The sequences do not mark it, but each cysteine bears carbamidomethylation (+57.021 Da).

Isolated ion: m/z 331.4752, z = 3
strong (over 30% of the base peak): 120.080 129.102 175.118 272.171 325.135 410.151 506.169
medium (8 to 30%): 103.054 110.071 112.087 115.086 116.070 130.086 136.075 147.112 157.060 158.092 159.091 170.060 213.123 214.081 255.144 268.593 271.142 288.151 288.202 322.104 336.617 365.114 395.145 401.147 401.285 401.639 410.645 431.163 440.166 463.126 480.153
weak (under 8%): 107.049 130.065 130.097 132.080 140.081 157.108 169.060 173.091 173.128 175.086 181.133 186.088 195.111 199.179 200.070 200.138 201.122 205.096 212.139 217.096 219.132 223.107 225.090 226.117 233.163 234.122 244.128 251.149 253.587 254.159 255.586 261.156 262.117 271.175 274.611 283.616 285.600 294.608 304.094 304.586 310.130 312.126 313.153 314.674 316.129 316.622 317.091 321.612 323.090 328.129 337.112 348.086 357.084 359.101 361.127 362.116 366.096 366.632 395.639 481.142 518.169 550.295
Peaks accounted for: 112.087 = imm R-NH3, 120.080 = imm F, 136.075 = imm Y, 157.108 = y1-H2O+, 158.092 = y1-NH3+, 175.118 = y1+, 233.163 = a2+, 254.159 = y2-H2O+, 255.144 = y2-NH3+, 261.156 = b2+, 272.171 = y2+, 285.600 = y4-H2O++, 294.608 = y4++, 366.632 = y6++, 431.163 = y7-H2O++, 440.166 = y7++
Peptide candidates: {"IFGSYDPR + a calcium ion in place of two protons (+37.947 Da) (site open)": "90%"}
From protein: Cathepsin G (CTSG, P08311); Protein's organism: Homo sapiens; Observed mass: 991.404 Da

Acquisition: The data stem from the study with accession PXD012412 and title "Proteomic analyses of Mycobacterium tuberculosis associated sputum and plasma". The study covers Mycobacterium tuberculosis and Homo sapiens. Cleavage enzyme: trypsin. The fragmentation method was HCD, and the measurements were made on Q Exactive.